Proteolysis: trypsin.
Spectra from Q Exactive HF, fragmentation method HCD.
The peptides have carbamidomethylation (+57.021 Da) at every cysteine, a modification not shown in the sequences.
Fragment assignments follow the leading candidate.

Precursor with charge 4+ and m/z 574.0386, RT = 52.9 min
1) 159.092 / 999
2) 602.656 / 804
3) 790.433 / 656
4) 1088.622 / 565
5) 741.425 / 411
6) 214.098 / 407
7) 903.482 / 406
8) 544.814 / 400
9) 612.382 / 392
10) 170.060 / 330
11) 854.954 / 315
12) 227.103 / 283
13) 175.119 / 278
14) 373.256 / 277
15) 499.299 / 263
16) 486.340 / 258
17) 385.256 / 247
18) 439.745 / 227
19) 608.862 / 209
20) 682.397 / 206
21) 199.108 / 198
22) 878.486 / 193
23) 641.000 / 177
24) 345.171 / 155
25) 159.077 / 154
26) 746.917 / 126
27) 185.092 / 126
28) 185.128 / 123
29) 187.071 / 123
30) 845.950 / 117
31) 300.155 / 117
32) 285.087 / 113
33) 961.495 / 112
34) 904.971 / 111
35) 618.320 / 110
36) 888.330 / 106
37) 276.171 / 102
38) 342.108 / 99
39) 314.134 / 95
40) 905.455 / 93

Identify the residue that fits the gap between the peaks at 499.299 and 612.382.
The difference is 113.083, which corresponds to leucine or isoleucine (L/I), residue mass 113.084.

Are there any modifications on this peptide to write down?
No.

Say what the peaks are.
159.09 (imm. W), 175.12 (y1), 199.11 (internal PE-CO), 227.10 (internal PE), 276.17 (internal FK), 314.13 (internal PES), 345.17 (a2), 385.26 (y3), 439.75 (y7(2+)), 499.30 (y4), 544.81 (y9(2+)), 602.66 (y15(3+)), 608.86 (y10(2+)), 612.38 (y5), 641.00 (y16(3+)), 682.40 (y11(2+)), 741.43 (y6), 746.92 (y12(2+)), 790.43 (y13(2+)), 845.95 (y14-H2O(2+)), 854.95 (y14(2+)), 878.49 (y7), 903.48 (y15(2+)), 1088.62 (y9)

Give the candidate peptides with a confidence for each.
WWDPESEFKPLHELNPLR
Conf.: 99%

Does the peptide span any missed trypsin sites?
None.

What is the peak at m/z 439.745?
What appears at m/z 439.745 is y7(2+), namely the last 7 residues (HELNPLR), charge 2+.

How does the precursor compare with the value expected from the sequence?
Theoretical m/z 574.0405; mass error -3.2 ppm.